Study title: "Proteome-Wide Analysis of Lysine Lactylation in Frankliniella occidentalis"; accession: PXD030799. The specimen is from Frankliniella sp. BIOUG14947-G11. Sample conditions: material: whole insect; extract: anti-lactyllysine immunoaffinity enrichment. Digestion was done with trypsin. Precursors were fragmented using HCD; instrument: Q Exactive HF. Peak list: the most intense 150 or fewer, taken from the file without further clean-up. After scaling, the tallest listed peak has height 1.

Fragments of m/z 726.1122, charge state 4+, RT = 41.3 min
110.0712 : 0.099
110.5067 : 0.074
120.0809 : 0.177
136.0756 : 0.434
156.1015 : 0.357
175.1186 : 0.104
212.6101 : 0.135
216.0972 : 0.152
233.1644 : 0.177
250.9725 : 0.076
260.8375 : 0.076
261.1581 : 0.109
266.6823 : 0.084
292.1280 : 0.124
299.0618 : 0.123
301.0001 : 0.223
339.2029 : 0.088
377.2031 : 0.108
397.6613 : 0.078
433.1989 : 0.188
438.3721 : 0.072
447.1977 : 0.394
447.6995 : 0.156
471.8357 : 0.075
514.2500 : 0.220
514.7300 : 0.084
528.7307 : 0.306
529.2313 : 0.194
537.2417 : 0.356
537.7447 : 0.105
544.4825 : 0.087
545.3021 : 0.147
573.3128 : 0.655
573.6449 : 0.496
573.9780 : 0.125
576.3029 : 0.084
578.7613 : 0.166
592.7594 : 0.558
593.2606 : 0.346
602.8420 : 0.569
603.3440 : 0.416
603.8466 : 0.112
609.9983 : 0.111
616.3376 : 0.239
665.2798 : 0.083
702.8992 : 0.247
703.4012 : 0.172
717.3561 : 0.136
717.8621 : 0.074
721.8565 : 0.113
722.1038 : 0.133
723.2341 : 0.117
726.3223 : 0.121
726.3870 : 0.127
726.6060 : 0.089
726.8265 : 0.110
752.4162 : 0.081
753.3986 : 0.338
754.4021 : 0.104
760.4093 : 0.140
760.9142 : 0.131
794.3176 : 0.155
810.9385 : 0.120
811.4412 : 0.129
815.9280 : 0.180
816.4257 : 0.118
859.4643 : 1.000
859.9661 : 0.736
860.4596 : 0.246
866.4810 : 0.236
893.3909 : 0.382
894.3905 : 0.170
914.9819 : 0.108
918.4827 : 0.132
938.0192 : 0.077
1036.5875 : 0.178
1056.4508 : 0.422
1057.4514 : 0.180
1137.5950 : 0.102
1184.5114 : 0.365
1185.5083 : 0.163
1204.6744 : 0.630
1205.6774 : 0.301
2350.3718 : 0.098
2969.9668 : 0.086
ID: GGFEHHEVYQPTDK(+72.02)PAGIIHAQLER, probability 90%
Modified residues: lactylation on K14 | Cleavages seen: 15 of 24 | Observed mass: 2900.420 Da
Matched peaks: 175.1186 (y1), 545.3021 (y4), 616.3376 (y5), 753.3986 (y6), 377.2031 (y6++), 866.4810 (y7), 1036.5875 (y9), 1204.6744 (y11), 602.8420 (y11++), 702.8992 (y12++), 760.4093 (y13++), 810.9385 (y14++), 859.4643 (y15++), 573.3128 (y15+++), 665.2798 (b6), 794.3176 (b7), 397.6613 (b7++), 893.3909 (b8), 447.1977 (b8++), 1056.4508 (b9), 528.7307 (b9++), 1184.5114 (b10), 592.7594 (b10++), 914.9819 (y16-NH3++), 721.8565 (prec-NH3++++), 292.1280 (internal YQ), 339.2029 (internal PAGI), 514.2500 (internal PTDK(+72.02)), 110.0712 (immonium H), 120.0809 (immonium F), 136.0756 (immonium Y), 447.6995 (b8++ iso1), 529.2313 (b9++ iso1), 573.6449 (y15+++ iso1), 573.9780 (y15+++ iso2), 593.2606 (b10++ iso1), 603.3440 (y11++ iso1), 603.8466 (y11++ iso2), 703.4012 (y12++ iso1), 722.1038 (prec-NH3++++ iso1), 754.4021 (y6 iso1), 760.9142 (y13++ iso1), 811.4412 (y14++ iso1), 859.9661 (y15++ iso1), 894.3905 (b8 iso1), 1057.4514 (b9 iso1), 1185.5083 (b10 iso1), 1205.6774 (y11 iso1)